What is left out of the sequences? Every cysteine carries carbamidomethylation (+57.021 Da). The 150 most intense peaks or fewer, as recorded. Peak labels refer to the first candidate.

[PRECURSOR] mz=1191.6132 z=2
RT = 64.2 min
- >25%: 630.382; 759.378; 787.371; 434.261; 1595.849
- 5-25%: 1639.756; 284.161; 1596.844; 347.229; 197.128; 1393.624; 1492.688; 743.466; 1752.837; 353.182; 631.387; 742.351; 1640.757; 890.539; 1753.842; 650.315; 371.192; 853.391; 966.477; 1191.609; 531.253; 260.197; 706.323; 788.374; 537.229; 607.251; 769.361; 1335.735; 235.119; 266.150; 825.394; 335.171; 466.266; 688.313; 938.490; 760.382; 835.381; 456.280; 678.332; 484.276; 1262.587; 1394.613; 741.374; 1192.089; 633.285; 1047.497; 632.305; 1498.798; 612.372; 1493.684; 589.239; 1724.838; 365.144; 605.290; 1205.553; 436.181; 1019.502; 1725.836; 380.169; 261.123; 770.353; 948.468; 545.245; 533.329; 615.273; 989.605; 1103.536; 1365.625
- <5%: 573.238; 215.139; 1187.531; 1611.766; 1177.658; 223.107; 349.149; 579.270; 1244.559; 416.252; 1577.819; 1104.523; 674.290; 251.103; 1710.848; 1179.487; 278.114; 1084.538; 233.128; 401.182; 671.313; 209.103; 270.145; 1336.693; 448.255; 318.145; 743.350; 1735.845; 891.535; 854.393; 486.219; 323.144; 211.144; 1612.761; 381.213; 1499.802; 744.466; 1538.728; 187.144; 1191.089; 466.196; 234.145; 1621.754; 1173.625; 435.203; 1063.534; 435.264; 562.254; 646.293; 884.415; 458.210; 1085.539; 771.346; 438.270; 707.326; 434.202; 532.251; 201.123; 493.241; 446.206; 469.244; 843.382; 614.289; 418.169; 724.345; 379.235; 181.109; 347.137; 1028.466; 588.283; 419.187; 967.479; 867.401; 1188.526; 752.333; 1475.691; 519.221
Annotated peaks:
mz,ion
260.197,y2
347.229,y3
434.261,y4
533.329,y5
630.382,y6
743.466,y7
890.539,y8
989.605,y9
1177.658,y11
1335.735,y13
1498.798,y14
1595.849,y15
1084.538,y20(2+)
215.139,b2
650.315,b6
787.371,b7
1047.497,b9
1205.553,b11
1262.587,b12
1393.624,b13
1492.688,b14
1639.756,b15
1752.837,b16
416.252,y4-H2O
612.372,y6-H2O
197.128,b2-H2O
284.161,b3-H2O
562.254,b5-NH3
632.305,b6-H2O
633.285,b6-NH3
769.361,b7-H2O
770.353,b7-NH3
867.401,b8-NH3
1244.559,b12-H2O
688.313,b13-H2O(2+)
1621.754,b15-H2O
966.477,b18-NH3(2+)
187.144,a2
759.378,a7
1365.625,a13
1611.766,a15
1724.838,a16
1191.609,parent(2+)
181.109,int(AH-CO)
201.123,int(SL)
209.103,int(AH)
211.144,int(LP)
223.107,int(SY-CO)
233.128,int(PY-CO)
235.119,int(HP)
251.103,int(SY)
261.123,int(PY)
278.114,int(YN)
318.145,int(PYG)
323.144,int(NAH)
347.137,int(GTGM)
349.149,int(YNA)
365.144,int(SYN)
371.192,int(PVSS)
435.203,int(GMVF)
436.181,int(SYNA)
466.196,int(TSYN)
484.276,int(PVSSL)
607.251,int(PYGTGM)
435.264,y4+i
631.387,y6+i
744.466,y7+i
760.382,a7+i
788.374,b7+i
891.535,y8+i
1493.684,b14+i
1499.802,y14+i
1596.844,y15+i
1612.761,a15+i
1640.757,b15+i
1725.836,a16+i
1753.842,b16+i
Best match: LTSYNAHPYGTGMVFLPVSSLK [confident]
Formula: C110H168N26O31S
Calculated mass: 2381.2090 Da
Error: +1.2 ppm
Bond coverage: 15 of 21
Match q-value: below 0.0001
Protein's organism: Leishmania mexicana
Neutral mass: 2381.212 Da
Residues the ladder does not order: L1-T2, S3-A6, G10-T11, L21-K22

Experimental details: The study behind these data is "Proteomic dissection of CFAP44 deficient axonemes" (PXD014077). Sample origin: Leishmania mexicana MHOM/GT/2001/U1103. Conditions of this sample: strain: MHOM/GT/2001/U1103 Cas9 T7; material: flagellar skeletons (axonemes) of promastigotes; genotype: parental (Cas9 T7); extract: detergent- and salt-insoluble flagellar skeleton fraction. Protein digestion was performed with trypsin. Fragmentation was carried out by HCD, with Q Exactive as the instrument.